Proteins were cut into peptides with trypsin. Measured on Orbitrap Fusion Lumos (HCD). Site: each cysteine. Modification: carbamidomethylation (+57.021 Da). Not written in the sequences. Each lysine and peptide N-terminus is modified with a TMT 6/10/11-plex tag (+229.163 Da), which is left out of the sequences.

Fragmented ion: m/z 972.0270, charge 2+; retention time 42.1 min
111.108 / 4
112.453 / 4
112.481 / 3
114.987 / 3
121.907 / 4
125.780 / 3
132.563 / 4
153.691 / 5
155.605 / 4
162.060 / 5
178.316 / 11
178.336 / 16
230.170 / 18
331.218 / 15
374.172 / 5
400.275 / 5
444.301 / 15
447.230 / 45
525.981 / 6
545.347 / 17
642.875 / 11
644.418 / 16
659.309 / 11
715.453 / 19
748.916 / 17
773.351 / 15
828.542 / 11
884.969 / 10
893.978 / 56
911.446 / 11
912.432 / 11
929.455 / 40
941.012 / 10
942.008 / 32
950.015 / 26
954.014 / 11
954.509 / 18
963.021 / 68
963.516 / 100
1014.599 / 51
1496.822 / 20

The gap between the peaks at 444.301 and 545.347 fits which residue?
The gap amounts to 101.046; the matching residue is threonine (T) at residue mass 101.048.

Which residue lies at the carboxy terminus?
Arginine, symbol R.

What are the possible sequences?
TITVALADGGRPDNTGR
Est. probability: 0.99
Lower-ranked matches: none found

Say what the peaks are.
230.170  tag ion
331.218  b1
444.301  b2
447.230  y4
545.347  b3
642.875  b11^2
644.418  b4
659.309  y6
715.453  b5
748.916  b13^2
828.542  b6
884.969  b16^2
911.446  y9-18
912.432  y9-17
929.455  y9
963.021  precursor-18^2
963.516  precursor-17^2
1014.599  b8
1496.822  b13

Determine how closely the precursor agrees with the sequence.
That is an error of -2.1 ppm, since the calculated m/z is 972.0290.